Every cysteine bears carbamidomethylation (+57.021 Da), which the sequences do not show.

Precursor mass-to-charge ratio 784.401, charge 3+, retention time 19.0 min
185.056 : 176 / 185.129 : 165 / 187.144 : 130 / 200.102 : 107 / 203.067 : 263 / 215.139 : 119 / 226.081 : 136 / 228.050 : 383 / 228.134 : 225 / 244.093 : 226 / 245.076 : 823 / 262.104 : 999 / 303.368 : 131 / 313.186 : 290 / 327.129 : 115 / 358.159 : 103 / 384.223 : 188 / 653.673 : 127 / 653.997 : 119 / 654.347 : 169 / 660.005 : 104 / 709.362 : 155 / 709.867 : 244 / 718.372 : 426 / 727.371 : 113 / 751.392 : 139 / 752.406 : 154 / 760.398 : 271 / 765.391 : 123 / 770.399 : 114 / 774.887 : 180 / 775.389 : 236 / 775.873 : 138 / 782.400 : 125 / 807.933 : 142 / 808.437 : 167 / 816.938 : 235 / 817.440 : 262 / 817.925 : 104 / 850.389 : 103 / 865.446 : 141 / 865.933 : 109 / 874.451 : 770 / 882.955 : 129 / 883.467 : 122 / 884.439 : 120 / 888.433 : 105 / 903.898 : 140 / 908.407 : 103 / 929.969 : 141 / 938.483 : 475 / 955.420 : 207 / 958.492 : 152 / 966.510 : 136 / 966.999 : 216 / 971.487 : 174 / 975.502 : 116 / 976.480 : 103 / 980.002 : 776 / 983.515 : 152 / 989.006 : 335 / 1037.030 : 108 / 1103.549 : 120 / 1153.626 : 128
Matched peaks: 185.129 = b2, 187.144 = internal TL-CO, 200.102 = internal AQ, 215.139 = internal TL, 228.134 = internal LN, 244.093 = y2-H2O, 245.076 = y2-NH3, 262.104 = y2, 313.186 = b3, 358.159 = y3-NH3, 384.223 = b4, 709.867 = b13 2+, 751.392 = b14-H2O 2+, 752.406 = b7-H2O, 760.398 = b14 2+, 770.399 = b7, 782.400 = y14-H2O 2+, 807.933 = b15-H2O 2+, 808.437 = b15-NH3 2+, 816.938 = b15 2+, 817.440 = b15 2+ isotope, 865.446 = b16-H2O 2+, 865.933 = b16-NH3 2+, 874.451 = b16 2+, 884.439 = b8, 929.969 = b17-NH3 2+, 938.483 = b17 2+, 980.002 = b18-H2O 2+, 983.515 = b9, 989.006 = b18 2+, 1037.030 = b19-NH3 2+, 1153.626 = b11
Shortlist:
  LAQAKEENVGLHQTLDQTLNE: 0.99
Calculated mass: 2350.1765 Da
Share of listed intensity explained: 62%
Cleavages seen: 14 of 20
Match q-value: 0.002
Protein: Tropomyosin alpha-4 chain (TPM4, P67936)
Location: 224-244
Neutral mass: 2350.181 Da
Cleavage: one end was not made by the enzyme
Residues the ladder does not order: L1-A2, K5-E7, G10-L11, H12-Q13, N20-E21

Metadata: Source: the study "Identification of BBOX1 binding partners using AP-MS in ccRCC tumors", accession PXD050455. Taxonomy: Homo sapiens. Conditions of this sample: material: cell-derived xenograft tumor; extract: HA-agarose immunoprecipitate, tryptic digest. Proteolytic enzyme: trypsin. Precursors were fragmented using HCD; instrument: Q Exactive HF.